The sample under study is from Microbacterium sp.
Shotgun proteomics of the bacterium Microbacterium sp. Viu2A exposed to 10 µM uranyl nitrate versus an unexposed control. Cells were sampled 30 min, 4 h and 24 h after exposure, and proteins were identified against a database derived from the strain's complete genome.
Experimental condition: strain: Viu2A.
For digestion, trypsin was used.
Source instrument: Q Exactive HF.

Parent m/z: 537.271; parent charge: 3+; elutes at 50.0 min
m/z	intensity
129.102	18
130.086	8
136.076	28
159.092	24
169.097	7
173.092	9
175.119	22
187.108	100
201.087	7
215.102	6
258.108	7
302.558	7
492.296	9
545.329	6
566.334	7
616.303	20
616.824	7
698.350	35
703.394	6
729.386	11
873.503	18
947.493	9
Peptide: DVYERPQTEFVAR
Confidence: 90%
Chemical formula: C71H108N20O23 | Calculated mass: 1608.7896 Da | Share of listed intensity explained: 58% | Backbone bonds with an ion: 5 of 12 | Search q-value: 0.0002
What each peak is:
immonium Y 136.076
y1 175.119
a2 187.108
b2 215.102
y4 492.296
y10++ 616.824
y11++ 698.350
y8 947.493